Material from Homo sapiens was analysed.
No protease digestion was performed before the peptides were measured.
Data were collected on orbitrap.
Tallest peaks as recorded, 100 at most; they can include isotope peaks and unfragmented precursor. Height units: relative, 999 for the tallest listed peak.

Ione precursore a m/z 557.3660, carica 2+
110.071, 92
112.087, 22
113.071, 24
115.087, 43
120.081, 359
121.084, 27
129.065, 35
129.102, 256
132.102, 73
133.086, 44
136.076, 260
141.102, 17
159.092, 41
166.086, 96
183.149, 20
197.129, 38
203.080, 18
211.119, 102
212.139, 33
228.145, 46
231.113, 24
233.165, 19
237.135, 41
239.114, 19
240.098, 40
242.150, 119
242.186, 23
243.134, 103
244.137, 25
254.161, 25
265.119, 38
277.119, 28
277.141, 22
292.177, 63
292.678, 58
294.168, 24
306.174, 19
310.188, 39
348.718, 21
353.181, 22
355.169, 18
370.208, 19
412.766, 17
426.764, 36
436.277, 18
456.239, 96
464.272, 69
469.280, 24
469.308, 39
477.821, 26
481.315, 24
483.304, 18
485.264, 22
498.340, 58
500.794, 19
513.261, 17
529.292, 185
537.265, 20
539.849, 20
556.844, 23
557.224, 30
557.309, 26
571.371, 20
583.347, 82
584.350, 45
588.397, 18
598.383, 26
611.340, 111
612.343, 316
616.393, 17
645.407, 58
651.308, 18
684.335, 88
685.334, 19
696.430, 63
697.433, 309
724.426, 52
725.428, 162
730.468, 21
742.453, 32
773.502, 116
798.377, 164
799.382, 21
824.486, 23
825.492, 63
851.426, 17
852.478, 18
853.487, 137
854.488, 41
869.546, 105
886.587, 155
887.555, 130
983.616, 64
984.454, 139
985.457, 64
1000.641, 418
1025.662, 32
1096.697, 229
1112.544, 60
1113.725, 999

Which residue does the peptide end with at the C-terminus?
L/I, that is, leucine or isoleucine.

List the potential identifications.
  ARLKFPRLL (high, 99%)

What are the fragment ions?
y1 at 132.10; y4 at 498.34; y5 at 645.41; y6 at 773.50; y7 at 886.59; b2 at 228.15; b5 at 616.39; b7 at 869.55; y4-NH3 at 481.32; y8-NH3 at 1025.66; b2-NH3 at 211.12; b5-H2O at 598.38; b7-NH3^2 at 426.76; b8-NH3^2 at 483.30; a5 at 588.40; prec at 1113.73; R-NH3 immonium at 112.09; F immonium at 120.08; F immonium 13C at 121.08

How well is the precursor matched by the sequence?
Referenced to the computed m/z of 557.3664, the error is -0.7 ppm.

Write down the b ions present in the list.
b2, b5 and b7.

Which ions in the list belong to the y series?
y1, y4, y5, y6 and y7.